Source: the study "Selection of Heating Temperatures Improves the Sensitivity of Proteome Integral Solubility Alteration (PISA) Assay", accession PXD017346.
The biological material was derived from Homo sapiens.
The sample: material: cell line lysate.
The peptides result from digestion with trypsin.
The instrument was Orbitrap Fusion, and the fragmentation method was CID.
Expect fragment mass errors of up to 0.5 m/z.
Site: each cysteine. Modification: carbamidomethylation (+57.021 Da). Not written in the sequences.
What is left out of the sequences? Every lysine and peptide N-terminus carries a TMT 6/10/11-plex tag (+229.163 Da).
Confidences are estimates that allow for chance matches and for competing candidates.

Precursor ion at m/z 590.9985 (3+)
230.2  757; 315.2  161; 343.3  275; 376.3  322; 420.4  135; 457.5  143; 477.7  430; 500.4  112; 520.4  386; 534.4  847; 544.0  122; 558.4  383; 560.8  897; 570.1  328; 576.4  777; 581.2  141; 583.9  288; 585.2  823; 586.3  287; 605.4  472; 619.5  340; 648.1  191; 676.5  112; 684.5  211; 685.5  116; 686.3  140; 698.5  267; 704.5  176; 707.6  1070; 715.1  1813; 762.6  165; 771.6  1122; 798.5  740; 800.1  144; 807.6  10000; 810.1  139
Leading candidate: no reliable match
Observed mass: 1769.974 Da